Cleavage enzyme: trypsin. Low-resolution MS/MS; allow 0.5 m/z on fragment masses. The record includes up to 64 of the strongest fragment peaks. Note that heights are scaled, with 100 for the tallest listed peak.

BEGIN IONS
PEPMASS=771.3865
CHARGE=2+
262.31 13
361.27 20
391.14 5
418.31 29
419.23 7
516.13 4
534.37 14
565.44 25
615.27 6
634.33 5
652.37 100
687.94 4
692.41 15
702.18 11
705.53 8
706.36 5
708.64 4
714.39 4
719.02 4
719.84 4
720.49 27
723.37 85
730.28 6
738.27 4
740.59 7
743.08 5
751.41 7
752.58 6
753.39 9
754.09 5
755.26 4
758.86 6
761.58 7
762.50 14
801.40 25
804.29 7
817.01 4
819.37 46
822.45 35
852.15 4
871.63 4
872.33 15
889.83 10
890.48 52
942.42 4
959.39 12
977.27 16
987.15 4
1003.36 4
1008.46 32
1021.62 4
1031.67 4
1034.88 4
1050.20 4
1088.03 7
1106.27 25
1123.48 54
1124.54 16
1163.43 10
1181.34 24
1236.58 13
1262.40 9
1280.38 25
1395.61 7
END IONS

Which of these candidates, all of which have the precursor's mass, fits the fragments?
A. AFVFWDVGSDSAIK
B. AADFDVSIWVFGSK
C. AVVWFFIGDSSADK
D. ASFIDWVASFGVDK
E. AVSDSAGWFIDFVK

Option D: ASFIDWVASFGVDK. A count of matched b and y ions gives 3 for A, 5 for B, 3 for C, 19 for D and 2 for E.

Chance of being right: 99%
Matched peaks: 262.31: y2 | 361.27: y3 | 391.14: a4 | 418.31: y4 | 516.13: b5-H2O | 534.37: b5 | 565.44: y5 | 634.33: y6-H2O | 652.37: y6 | 692.41: a6 or y12^2+ | 702.18: b6-H2O | 720.49: b6 | 723.37: y7 | 762.50: precursor-H2O^2+ | 801.40: b7-H2O | 804.29: y8-H2O | 819.37: b7 | 822.45: y8 | 872.33: b8-H2O | 890.48: b8 | 959.39: b9-H2O | 977.27: b9 | 1008.46: y9 | 1123.48: y10 | 1163.43: b11-H2O | 1181.34: b11 | 1236.58: y11 | 1395.61: b13